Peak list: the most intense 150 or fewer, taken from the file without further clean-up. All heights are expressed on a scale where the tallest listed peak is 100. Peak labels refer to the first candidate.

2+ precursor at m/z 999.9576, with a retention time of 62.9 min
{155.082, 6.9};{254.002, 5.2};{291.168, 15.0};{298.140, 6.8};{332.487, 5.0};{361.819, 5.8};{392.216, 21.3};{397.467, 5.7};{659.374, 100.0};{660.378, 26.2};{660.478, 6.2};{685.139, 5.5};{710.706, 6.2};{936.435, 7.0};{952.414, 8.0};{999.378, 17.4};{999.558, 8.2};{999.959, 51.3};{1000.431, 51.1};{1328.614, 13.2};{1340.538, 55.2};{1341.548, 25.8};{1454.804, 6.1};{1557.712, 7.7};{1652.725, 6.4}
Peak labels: y7 659.37, b14 1340.54, prec²⁺ 999.96, y7 isotope 660.38, b14 isotope 1341.55, y4 392.22, y3 291.17, y14 1328.61, b10 952.41, y16 1557.71, b2 155.08, internal PEA 298.14
Peptide: GPEASTQGSHGDTDPGLTGSK 90%
Mods: none
Bond coverage: 7 of 20
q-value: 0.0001
From protein: Condensin complex subunit 1 (Ncapd2, A0A0R4J0H7)
Residues: 567-587
Protein's organism: Mus musculus
Precursor neutral mass: 1997.901 Da

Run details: The specimen is from Mus musculus. Protein digestion was performed with trypsin. Acquired on Q Exactive Plus with HCD.